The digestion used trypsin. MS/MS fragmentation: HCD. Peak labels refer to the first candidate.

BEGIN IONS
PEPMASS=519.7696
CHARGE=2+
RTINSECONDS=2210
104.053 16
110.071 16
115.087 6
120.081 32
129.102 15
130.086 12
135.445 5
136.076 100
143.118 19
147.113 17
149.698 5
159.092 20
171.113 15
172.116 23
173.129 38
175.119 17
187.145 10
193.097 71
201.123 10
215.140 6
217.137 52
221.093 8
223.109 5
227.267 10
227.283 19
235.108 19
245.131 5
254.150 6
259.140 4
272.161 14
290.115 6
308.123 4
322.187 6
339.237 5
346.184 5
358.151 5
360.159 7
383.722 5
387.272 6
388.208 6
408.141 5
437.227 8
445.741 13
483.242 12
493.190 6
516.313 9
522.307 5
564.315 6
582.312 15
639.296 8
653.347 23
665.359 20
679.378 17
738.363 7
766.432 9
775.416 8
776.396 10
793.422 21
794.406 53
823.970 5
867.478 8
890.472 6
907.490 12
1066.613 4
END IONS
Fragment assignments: 175.119 (y1 +R), 387.272 (y3 +VL), 516.313 (y4 +E), 679.378 (y5 +Y), 794.406 (y6 +D), 907.490 (y7 +I), 245.131 (b2 +MI), 360.159 (b3 +D), 776.396 (y6-H2O), 217.137 (a2), 408.141 (int. DYE), 104.053 (immonium M), 136.076 (immonium Y)
First choice: MIDYEVLR
Est. probability: 99%
Other candidates: none found
Modifications: none | Calculated mass: 1037.5216 Da | Mass error: +3.0 ppm | Residues the ladder does not order: V6-L7